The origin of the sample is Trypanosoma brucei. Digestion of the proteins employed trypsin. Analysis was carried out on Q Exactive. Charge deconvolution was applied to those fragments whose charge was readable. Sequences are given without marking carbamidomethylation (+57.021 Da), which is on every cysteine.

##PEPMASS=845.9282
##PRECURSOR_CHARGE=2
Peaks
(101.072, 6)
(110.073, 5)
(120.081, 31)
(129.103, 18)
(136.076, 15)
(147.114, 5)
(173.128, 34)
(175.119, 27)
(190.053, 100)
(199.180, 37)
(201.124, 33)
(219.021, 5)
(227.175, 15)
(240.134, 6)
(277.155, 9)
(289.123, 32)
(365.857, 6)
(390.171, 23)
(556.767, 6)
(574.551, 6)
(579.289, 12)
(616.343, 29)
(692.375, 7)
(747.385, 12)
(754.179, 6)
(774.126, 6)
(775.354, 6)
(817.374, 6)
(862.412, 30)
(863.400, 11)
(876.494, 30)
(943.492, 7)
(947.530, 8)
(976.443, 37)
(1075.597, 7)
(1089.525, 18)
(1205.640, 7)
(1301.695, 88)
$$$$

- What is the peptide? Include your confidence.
  - (+42.01)-M(+15.99)VTPEQAALIEGAFR (99%)

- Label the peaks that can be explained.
  - Q immonium, 101.072
- F immonium, 120.081
- int. VT-CO, 173.128
- y_1, 175.119
- b_1, 190.053
- int. LI-CO, 199.180
- int. VT, 201.124
- int. LI, 227.175
- b_2, 289.123
- b_3, 390.171
- y_5, 579.289
- y_6, 692.375
- y_8, 876.494
- y_9, 947.530
- y_10, 1075.597
- y_12, 1301.695

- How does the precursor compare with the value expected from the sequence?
  Computed m/z 845.9271, giving +1.3 ppm error.

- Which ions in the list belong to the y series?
  y1, y5, y6, y8, y9, y10 and y12.

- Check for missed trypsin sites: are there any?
  Missed cleavages: none.